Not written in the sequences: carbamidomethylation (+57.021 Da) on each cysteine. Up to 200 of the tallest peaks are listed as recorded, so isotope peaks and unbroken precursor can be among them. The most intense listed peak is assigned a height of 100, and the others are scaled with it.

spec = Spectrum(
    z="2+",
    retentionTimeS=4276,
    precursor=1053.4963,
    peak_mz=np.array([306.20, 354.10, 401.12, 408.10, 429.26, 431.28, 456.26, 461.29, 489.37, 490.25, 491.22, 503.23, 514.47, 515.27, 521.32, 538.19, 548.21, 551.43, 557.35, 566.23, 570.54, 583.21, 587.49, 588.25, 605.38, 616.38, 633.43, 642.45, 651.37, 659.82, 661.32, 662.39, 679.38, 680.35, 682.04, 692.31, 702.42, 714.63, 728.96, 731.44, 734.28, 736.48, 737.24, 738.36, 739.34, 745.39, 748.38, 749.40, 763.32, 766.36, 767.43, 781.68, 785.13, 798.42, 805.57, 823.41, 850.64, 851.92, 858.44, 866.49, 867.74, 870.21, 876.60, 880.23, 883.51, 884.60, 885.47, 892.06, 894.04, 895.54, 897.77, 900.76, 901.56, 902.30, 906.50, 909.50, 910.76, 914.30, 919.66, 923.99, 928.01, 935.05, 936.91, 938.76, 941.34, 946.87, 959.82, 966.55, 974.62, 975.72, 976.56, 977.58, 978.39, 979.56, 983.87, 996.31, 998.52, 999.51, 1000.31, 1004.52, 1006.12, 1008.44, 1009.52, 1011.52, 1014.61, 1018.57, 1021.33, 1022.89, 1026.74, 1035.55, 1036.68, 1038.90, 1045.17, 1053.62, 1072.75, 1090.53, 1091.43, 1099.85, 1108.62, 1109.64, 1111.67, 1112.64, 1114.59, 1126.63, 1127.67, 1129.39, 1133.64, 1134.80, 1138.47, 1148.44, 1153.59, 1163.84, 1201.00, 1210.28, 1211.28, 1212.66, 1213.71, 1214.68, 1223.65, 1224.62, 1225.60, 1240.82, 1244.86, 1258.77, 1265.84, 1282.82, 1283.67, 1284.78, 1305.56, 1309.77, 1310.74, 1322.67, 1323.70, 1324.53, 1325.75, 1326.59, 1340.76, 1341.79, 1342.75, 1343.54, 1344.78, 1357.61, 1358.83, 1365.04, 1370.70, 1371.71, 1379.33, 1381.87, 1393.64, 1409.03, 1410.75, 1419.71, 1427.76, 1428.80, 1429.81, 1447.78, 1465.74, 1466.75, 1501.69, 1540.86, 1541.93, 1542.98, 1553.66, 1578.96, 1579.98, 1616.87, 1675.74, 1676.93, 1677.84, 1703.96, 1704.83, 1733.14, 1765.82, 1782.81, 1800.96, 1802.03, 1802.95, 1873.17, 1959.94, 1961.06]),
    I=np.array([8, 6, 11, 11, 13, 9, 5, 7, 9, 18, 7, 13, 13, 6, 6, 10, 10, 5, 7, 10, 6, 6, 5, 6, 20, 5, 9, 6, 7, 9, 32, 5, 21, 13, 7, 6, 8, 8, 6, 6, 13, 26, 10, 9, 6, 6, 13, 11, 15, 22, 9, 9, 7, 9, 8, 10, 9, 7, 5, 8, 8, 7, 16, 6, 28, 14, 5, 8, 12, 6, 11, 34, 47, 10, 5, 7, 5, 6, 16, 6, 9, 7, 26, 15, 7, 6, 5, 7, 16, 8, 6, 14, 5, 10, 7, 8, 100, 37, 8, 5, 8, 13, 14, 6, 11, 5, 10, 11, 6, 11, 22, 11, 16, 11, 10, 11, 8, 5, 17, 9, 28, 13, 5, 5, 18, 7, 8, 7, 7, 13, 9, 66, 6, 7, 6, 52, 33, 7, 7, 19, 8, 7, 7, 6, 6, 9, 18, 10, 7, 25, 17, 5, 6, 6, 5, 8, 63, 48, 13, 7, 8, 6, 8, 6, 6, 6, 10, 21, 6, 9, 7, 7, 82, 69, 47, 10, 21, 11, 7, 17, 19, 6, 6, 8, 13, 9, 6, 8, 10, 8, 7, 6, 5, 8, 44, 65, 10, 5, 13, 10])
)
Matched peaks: 490.25 = y4, 605.38 = y5, 736.48 = y6, 883.51 = y7, 998.52 = y8, 1111.67 = y9, 1212.66 = y10, 1283.67 = y11, 642.45 = y11(2+), 1340.76 = y12, 1427.76 = y13, 714.63 = y13(2+), 1540.86 = y14, 1703.96 = y15, 1800.96 = y16, 306.20 = b3, 566.23 = b5, 679.38 = b6, 766.36 = b7, 823.41 = b8, 1108.62 = b11, 1223.65 = b12, 1370.70 = b13, 1501.69 = b14, 1616.87 = b15, 1959.94 = b18, 1322.67 = y12-18, 1323.70 = y12-17, 1410.75 = y13-17, 548.21 = b5-18, 661.32 = b6-18, 748.38 = b7-18, 977.58 = b10-18, 1090.53 = b11-18, 651.37 = a6, 491.22 = y4 iso1, 662.39 = b6-18 iso1, 767.43 = b7 iso1, 884.60 = y7 iso1, 978.39 = b10-18 iso1, 999.51 = y8 iso1, 1091.43 = b11-18 iso1, 1109.64 = b11 iso1, 1112.64 = y9 iso1, 1213.71 = y10 iso1, 1284.78 = y11 iso1, 1324.53 = y12-17 iso1, 1341.79 = y12 iso1, 1371.71 = b13 iso1, 1428.80 = y13 iso1, 1541.93 = y14 iso1, 1704.83 = y15 iso1, 1961.06 = b18 iso1
Likeliest peptide: M[Oxidation]SAPYLSGATIDFMDTIEK (confidence 0.99)
Modified residues: oxidation on M1
Precursor error: +4.0 ppm
Explained intensity: 41%
Bonds covered: 14 of 18
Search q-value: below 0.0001
From protein: Iron binding protein from the HesB_IscA_SufA family protein (H641_07247, U1EVX7)
Location: 76-94
Organism: Cutibacterium granulosum
Precursor neutral mass: 2104.978 Da
Order taken from the database: M1-A3, T16-E18

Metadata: Sample organism: Cutibacterium granulosum DSM 20700. Proteins were subjected to digestion with trypsin. Acquired on Orbitrap Fusion Lumos with CID. Fragments were measured at unit resolution, so match them within 0.5 m/z.